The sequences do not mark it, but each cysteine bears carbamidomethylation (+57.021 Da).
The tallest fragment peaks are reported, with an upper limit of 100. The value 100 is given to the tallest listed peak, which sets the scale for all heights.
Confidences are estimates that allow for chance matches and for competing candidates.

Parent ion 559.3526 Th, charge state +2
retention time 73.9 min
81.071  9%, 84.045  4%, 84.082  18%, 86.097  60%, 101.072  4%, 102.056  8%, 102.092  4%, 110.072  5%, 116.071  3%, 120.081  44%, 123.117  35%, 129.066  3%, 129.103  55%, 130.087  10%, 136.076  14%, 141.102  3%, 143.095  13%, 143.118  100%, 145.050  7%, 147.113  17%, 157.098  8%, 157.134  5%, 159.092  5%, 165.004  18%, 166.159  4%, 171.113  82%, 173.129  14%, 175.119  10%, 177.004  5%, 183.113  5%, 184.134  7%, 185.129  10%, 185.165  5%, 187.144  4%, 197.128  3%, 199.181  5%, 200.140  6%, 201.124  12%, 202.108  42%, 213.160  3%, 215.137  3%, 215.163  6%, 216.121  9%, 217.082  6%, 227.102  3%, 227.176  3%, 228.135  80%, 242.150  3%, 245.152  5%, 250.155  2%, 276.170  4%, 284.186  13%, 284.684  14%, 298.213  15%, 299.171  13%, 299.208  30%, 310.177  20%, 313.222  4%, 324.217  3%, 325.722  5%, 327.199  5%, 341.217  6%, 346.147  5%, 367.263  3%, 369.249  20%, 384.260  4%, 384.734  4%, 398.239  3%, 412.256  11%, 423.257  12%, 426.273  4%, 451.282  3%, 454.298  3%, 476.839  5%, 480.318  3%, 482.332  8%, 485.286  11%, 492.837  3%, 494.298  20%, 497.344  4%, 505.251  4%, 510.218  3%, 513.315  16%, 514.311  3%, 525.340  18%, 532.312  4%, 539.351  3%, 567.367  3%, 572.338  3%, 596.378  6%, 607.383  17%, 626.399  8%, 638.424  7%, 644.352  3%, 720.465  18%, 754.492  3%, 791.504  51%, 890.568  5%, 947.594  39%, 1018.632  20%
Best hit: VAGVALLALYK
Assignment confidence: confident
Other candidates: none
Matched intensity: 60%
Bonds covered: 10 of 10
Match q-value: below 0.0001
Species: Ectocarpus siliculosus
Neutral mass: 1116.691 Da
Stretches of unproven order: none
Fragment annotation: 84.082 K-NH3 immonium, 86.097 L/I immonium, 101.072 int. AG-CO, 129.066 int. AG, 129.103 y1-H2O, 130.087 y1-NH3, 136.076 Y immonium, 143.118 a2, 147.113 y1, 157.098 int. GV, 157.134 int. AL-CO, 171.113 b2, 185.129 int. AL, 199.181 int. LL-CO, 200.140 a3, 227.176 int. LL, 228.135 b3, 298.213 int. ALL, 299.171 int. AGVA, 299.208 a4, 310.177 y2, 327.199 b4, 341.217 int. GVAL, 369.249 int. ALLA, 398.239 b5, 423.257 y3, 494.298 y4, 607.383 y5, 720.465 y6, 791.504 y7, 890.568 y8, 947.594 y9, 1018.632 y10

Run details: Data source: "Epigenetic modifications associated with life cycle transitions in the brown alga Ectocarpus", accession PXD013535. The biological material was derived from Ectocarpus siliculosus. Sample details: strain: Ec32; material: histones from isolated nuclei; extract: acid-extracted histones, SDS-PAGE gel band, protease digest. The proteins underwent trypsin digestion. Instrument used: Q Exactive HF-X. Fragmentation used: HCD.